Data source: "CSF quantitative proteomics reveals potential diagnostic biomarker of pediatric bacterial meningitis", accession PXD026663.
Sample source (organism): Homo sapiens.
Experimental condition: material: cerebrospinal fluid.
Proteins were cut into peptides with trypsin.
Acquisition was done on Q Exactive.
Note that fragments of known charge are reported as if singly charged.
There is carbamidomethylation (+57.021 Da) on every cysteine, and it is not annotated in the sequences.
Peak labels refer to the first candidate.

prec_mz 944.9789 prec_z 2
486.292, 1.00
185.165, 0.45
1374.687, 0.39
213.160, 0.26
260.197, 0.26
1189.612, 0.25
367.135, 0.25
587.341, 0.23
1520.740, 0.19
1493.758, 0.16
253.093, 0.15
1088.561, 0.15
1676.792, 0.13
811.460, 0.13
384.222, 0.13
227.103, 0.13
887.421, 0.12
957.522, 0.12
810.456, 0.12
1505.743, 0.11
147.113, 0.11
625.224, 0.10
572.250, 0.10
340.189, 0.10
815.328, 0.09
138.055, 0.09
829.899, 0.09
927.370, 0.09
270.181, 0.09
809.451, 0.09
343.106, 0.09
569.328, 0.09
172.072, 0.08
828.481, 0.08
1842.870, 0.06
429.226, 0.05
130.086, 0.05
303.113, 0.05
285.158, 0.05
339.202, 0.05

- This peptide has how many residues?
  The peptide is 17 residues long.

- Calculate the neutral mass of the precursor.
  Applying (m/z − 1.00728) × 2 yields 1887.943 Da.

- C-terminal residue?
  K (lysine).

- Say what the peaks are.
  147.113 y1 +K
260.197 y2 +L
486.292 y4 +PE
587.341 y5 +T
828.481 y7 +QL
957.522 y8 +E
1088.561 y9 +M
1189.612 y10 +T
1374.687 y12 +GQ
1505.743 y13 +M
1676.792 y15 +GN
213.160 b2 +VI
270.181 b3 +G
384.222 b4 +N
130.086 y1-NH3
569.328 y5-H2O
811.460 y7-NH3
829.899 y15-H2O^2
185.165 a2
172.072 GN internal
227.103 PE internal
285.158 IGN internal
303.113 GNM internal
340.189 PEL internal

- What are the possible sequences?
  VIGNMGQTMEQLTPELK
Probability correct: 99%
Other candidates: none